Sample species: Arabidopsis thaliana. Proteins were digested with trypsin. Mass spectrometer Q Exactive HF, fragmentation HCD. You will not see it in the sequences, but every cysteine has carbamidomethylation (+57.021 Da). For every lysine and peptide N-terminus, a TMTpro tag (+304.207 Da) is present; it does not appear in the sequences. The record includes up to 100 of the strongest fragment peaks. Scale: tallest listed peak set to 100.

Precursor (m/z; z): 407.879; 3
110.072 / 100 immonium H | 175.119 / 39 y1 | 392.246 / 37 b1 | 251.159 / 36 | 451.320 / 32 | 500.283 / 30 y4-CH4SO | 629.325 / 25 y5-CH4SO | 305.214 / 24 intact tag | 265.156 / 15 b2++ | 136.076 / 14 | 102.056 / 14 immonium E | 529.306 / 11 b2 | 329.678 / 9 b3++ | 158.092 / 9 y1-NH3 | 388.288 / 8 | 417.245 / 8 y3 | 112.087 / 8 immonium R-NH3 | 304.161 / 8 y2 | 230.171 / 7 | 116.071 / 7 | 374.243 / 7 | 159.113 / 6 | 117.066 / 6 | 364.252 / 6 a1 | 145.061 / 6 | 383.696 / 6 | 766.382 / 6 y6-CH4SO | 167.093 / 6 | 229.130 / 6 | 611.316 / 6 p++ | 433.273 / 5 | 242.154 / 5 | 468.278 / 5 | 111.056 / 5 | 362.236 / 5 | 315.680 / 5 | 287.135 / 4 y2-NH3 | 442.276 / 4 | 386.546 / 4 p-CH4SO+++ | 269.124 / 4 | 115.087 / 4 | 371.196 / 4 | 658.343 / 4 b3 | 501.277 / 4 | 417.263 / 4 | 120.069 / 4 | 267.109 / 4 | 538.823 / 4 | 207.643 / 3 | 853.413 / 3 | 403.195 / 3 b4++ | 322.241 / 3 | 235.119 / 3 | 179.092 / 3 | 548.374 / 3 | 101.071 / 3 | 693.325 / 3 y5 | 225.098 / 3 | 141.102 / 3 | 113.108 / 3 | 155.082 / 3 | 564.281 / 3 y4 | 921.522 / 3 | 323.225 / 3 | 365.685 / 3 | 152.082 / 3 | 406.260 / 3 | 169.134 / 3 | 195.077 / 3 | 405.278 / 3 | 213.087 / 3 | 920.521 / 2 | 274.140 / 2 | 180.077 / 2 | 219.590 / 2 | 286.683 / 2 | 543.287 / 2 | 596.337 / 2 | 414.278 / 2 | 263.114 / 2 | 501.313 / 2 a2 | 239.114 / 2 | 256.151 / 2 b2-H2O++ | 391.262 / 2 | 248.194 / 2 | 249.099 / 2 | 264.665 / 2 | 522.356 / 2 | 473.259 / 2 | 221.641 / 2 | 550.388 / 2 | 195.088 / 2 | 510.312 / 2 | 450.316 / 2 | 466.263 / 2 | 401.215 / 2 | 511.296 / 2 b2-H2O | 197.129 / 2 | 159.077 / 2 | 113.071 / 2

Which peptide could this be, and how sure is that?
1. SHEM[Oxidation]IER (prob. 99%)

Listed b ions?
b1, b2, b3 and b4.

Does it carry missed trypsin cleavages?
Missed cleavages: none.